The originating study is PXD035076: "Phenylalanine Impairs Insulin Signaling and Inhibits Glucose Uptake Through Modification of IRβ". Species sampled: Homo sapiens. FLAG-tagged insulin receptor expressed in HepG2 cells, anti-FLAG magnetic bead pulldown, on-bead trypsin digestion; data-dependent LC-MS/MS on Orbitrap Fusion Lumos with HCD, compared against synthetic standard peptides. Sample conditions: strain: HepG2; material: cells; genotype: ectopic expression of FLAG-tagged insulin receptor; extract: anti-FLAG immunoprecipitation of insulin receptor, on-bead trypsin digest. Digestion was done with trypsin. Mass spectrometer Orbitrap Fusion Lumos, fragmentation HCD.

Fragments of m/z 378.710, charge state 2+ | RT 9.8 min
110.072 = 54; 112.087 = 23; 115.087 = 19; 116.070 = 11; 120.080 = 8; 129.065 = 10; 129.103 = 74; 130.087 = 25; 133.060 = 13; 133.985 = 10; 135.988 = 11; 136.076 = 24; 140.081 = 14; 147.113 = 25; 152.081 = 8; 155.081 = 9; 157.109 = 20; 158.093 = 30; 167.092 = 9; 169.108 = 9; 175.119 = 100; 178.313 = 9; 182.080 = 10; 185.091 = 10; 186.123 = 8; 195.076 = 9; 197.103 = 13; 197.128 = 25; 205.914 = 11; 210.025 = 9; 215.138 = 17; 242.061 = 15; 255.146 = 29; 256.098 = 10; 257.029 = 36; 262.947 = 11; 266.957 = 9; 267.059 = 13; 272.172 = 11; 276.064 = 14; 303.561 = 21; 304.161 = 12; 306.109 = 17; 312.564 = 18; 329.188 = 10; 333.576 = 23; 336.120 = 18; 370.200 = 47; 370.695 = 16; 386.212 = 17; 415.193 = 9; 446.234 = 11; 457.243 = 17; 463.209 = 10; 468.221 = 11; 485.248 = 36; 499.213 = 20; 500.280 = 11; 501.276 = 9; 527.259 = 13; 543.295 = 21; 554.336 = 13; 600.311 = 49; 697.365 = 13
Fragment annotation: 175.119 y1, 600.311 y6, 370.200 precursor-NH3++, 485.248 b5, 158.093 y1-NH3, 255.146 y2-NH3, 112.087 Imm-R-NH3, 543.295 y5, 157.109 y1-H2O, 197.103 b2-NH3, 446.234 y4, 468.221 b5-NH3, 272.172 y2
Rank 1: RGPSSPR, 99%
Modifications: none | Calculated mass: 755.4038 Da | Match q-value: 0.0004 | From protein: Isoform 5 of RNA-binding protein 10 (RBM10, P98175-5) | Species: Homo sapiens | Measured neutral mass: 755.405 Da | Stretches of unproven order: none